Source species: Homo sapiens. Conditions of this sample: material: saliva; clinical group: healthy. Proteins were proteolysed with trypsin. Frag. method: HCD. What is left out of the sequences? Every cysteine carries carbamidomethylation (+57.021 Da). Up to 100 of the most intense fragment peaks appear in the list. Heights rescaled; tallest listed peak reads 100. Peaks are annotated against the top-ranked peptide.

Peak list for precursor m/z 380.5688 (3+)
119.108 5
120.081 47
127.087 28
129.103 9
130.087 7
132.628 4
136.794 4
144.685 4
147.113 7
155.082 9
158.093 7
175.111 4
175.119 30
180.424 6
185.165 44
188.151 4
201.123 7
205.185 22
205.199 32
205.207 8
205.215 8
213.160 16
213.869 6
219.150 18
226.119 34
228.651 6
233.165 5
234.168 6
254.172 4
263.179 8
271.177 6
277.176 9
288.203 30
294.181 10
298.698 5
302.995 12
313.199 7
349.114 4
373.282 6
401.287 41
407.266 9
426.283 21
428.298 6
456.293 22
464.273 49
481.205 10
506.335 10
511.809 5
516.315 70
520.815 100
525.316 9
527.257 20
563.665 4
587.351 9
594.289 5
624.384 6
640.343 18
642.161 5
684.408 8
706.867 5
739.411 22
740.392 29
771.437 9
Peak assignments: y1-NH3 158.093, y1 175.119, a2 185.165, b2 213.160, b4++ 228.651, y2-NH3 271.177, b5++ 277.176, y2 288.203, y5++ 294.181, y3 401.287, a4 428.298, b4 456.293, y8++ 464.273, y9-H2O++ 511.809, y4 516.315, y9++ 520.815, y5 587.351, b6 624.384, y6 684.408, b7 739.411, y7 771.437
Match: VIRSPADLIR [0.99]
PTMs: none
Molecular formula: C50H90N16O14
Precursor error: +2.0 ppm
Matched intensity: 51%
Bonds covered: 9 of 9
Protein match: Protein OS-9 (OS9, Q13438)
Location: 358-367
Precursor neutral mass: 1138.685 Da